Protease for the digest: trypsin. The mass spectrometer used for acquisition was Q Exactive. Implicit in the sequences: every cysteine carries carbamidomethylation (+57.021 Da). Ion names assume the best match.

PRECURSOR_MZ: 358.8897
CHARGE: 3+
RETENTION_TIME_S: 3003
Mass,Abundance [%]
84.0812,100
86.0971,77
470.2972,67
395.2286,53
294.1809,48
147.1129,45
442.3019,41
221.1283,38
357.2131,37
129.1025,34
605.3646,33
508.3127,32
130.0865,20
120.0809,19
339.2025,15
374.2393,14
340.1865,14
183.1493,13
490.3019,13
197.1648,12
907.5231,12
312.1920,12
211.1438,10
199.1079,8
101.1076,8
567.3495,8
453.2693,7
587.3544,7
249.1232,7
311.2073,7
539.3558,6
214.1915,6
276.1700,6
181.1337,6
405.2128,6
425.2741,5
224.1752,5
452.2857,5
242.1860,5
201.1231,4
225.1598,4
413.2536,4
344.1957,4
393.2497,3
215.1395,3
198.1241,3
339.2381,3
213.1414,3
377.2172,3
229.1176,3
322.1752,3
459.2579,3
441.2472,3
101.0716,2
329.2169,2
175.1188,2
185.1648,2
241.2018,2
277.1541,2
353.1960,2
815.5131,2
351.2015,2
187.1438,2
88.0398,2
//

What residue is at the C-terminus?
K (lysine).

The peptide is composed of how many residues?
A total of 9 residues.

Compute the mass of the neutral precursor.
The neutral mass is 1073.647 Da, from (m/z − 1.00728) × 3.

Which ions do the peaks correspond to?
imm K-17 at 84.0812, imm L/I at 86.0971, imm D at 88.0398, a1 at 101.1076, imm F at 120.0809, y1-18 at 129.1025, y1-17 at 130.0865, y1 at 147.1129, internal IP-28 at 183.1493, internal LT-28 at 187.1438, internal LD-28 at 201.1231, internal IP at 211.1438, a2 at 214.1915, internal LT at 215.1395, internal TF-28 at 221.1283, b2-18 at 224.1752, b2-17 at 225.1598, internal LD at 229.1176, b2 at 242.1860, internal TF at 249.1232, y2-18 at 276.1700, y2-17 at 277.1541, y2 at 294.1809, internal PLT at 312.1920, a3 at 329.2169, b3-18 at 339.2025, b3-17 at 340.1865, b3 at 357.2131, y3-18 at 377.2172, y3 at 395.2286, internal IPLT at 425.2741, a4 at 442.3019, b4-18 at 452.2857, b4-17 at 453.2693, internal PLTF at 459.2579, b4 at 470.2972, y4-18 at 490.3019, y4 at 508.3127, a5 at 539.3558, b5 at 567.3495, y5-18 at 587.3544, y5 at 605.3646

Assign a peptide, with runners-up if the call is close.
KLDIPLTFK (99%)